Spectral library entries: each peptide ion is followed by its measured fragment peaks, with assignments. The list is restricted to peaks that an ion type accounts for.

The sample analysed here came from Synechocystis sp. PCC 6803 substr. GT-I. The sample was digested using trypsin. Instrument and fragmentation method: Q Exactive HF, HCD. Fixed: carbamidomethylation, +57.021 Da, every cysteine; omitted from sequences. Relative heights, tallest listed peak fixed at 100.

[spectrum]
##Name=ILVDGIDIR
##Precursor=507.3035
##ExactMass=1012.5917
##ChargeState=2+
72.0815|9.7 imm V
86.0970|100.0 imm L/I
175.1191|7.2 y1
199.1807|45.2 a2
227.1755|27.2 b2
229.1184|9.9 internal ID
288.2029|20.3 y2
342.2015|4.7 internal IDI
573.3364|12.9 y5
688.3635|17.8 y6
787.4312|22.7 y7
900.5161|6.5 y8
Posterior probability: 99%

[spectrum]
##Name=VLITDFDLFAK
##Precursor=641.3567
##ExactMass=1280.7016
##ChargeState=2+
120.0812|3.1 imm F
129.1023|2.7 y1-H2O
130.0865|2.3 y1-NH3
147.1129|7.2 y1
185.1649|100.0 a2
187.1438|8.1 internal IT-CO
199.1806|10.0 internal LI-CO
213.1599|83.3 b2
215.1391|8.8 internal IT
217.0822|2.5 internal TD
218.1500|6.9 y2
227.1755|4.1 internal LI
263.1026|2.5 internal DF
326.2435|4.7 b3
365.2181|16.7 y3
376.1868|4.0 internal FDL
378.1302|4.5 internal DFD
478.3017|11.1 y4
479.1779|7.3 internal TDFD
491.2132|4.4 internal DFDL
593.3287|6.9 y5
740.3986|14.2 y6
855.4246|23.8 y7
956.4725|67.3 y8
1051.5452|3.3 y9-H2O
1069.5566|49.0 y9
1182.6396|3.3 y10
Posterior probability: 99%

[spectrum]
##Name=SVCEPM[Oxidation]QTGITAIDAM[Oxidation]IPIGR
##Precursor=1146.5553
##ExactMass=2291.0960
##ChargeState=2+
232.1403|17.0 y2
245.0958|13.1 internal PM[Oxidation]
290.0807|19.4 internal CE
347.1392|12.6 b3
373.1544|19.5 internal PM[Oxidation]Q
442.2772|100.0 y4
474.2026|16.0 internal PM[Oxidation]QT
555.3614|13.1 y5
644.3092|14.8 internal PM[Oxidation]QTGI
773.4339|23.7 y7
824.4618|9.1 y8-CH4SO
876.9684|19.9 y17-CH4SO++
888.4610|36.7 y8
899.9617|12.1 y17-H2O++
908.9688|60.6 y17++
1001.5485|23.6 y9
1072.5828|22.6 y10
1109.6299|18.1 y11-CH4SO
1173.6290|60.0 y11
1279.7397|15.1 y13-CH4SO
1286.7103|8.6 y12
1343.7361|45.5 y13
1380.7880|12.9 y14-CH4SO
1444.7823|32.6 y14
1572.8473|10.0 y15
1752.9340|20.4 y17-CH4SO
1816.9373|21.3 y17
Posterior probability: 99%